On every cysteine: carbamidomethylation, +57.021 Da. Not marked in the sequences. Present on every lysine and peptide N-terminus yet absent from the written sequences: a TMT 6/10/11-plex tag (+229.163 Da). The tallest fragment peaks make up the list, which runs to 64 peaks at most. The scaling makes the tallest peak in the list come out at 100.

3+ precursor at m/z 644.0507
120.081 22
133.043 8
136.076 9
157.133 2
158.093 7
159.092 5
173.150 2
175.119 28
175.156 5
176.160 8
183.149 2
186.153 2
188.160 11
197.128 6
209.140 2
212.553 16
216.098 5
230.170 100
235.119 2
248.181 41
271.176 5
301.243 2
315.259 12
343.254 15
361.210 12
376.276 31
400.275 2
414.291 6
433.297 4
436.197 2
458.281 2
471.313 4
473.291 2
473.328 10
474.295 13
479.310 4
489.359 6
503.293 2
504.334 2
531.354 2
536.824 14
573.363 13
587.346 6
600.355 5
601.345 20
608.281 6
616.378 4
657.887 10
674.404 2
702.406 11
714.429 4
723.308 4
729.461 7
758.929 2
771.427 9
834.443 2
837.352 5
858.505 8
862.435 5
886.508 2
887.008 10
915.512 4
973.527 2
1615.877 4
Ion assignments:
175.119 → y1 +R
503.293 → y4 +SQI
616.378 → y5 +L
729.461 → y6 +L
858.505 → y7 +E
973.527 → y8 +D
758.929 → y11(2+) +GEK
343.254 → b1 +L
414.291 → b2 +A
471.313 → b3 +G
600.355 → b4 +E
479.310 → b5(2+) +K
536.824 → b6(2+) +D
601.345 → b7(2+) +E
657.887 → b8(2+) +L
714.429 → b9(2+) +L
158.093 → y1-17
271.176 → y2-17
315.259 → a1
230.170 → cleaved tag
Peptide: LAGEKDELLSQIR, near certain
Calculated mass: 1929.1301 Da | Precursor error: +0.1 ppm | Intensity explained: 45% | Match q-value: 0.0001 | From protein: Leucine-rich repeat flightless-interacting protein 2 (Lrrfip2, Q91WK0) | Protein positions: 267-279 | Species: Mus musculus | Residues whose order the peaks leave open: S10-I12

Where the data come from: The sample was prepared from Mus musculus. Experimental condition: material: liver. The protease used was trypsin. Data were collected on Q Exactive HF.